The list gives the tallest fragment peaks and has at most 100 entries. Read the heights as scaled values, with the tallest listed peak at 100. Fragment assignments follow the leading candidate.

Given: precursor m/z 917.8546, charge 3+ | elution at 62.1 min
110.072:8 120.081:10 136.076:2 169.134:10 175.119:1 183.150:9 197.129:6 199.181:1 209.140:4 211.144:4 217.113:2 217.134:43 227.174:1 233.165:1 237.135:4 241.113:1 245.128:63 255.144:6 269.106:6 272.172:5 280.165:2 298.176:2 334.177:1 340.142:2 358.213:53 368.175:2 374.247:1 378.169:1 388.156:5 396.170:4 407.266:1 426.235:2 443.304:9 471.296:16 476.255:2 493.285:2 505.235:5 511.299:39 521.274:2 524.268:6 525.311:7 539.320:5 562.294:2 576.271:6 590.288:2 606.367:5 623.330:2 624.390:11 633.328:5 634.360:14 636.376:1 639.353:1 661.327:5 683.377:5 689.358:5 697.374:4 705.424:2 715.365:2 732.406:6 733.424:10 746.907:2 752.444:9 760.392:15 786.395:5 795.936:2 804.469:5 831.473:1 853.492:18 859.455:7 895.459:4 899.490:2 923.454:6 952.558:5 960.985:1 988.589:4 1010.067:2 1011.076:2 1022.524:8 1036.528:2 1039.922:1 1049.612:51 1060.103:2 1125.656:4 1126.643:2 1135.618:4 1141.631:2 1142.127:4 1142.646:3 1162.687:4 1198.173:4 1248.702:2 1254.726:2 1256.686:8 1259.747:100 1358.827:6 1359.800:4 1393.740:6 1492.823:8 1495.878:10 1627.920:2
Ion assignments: y12+ = 1259.75; b2+ = 245.13; b3+ = 358.21; y10+ = 1049.61; a2+ = 217.13; y5+ = 511.30; y8+ = 853.49; b4+ = 471.30; b5+ = 634.36; y6+ = 624.39; y14+ = 1495.88; b6+ = 733.42; immonium F = 120.08; int VP-CO = 169.13; a4+ = 443.30; int PL-CO = 183.15; y7+ = 752.44; b11+ = 1256.69; immonium H = 110.07; b13+ = 1492.82; y10++ = 525.31; int VP = 197.13; int HM = 269.11; b12+ = 1393.74; y13+ = 1358.83; y2-NH3+ = 255.14; int HMHV = 505.24; int PVTQL = 539.32; b7+ = 804.47; y9+ = 952.56; y2+ = 272.17; a5+ = 606.37; y11+ = 1162.69; b12++ = 697.37; int HV = 237.14; int HV-CO = 209.14; b9+ = 988.59; int PL = 211.14; b10+ = 1125.66; int MHV = 368.18; immonium Y = 136.08; int PVT = 298.18; int PVTQ = 426.24; b13++ = 746.91; int AHM = 340.14; int PVT-H2O = 280.17; y19++ = 1010.07; y1+ = 175.12; int YVA = 334.18; int FLL = 374.25; int VPLP = 407.27; int PLPVTQ = 636.38; int LL-CO = 199.18; int HM-CO = 241.11; int LL = 227.17
Interpretation: PFLLYVALAHMHVPLPVTQLPAAPR
Estimated confidence: 0.99
PTMs: none
Formula: C132H207N33O29S
Monoisotopic mass: 2750.5458 Da
Mass error: -1.4 ppm
Intensity explained: 80%
Protein match: Arylsulfatase G (ARSG, Q96EG1)
Precursor neutral mass: 2750.542 Da

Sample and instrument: Material from Homo sapiens was analysed. Protease used: trypsin. Ion dissociation was performed by HCD.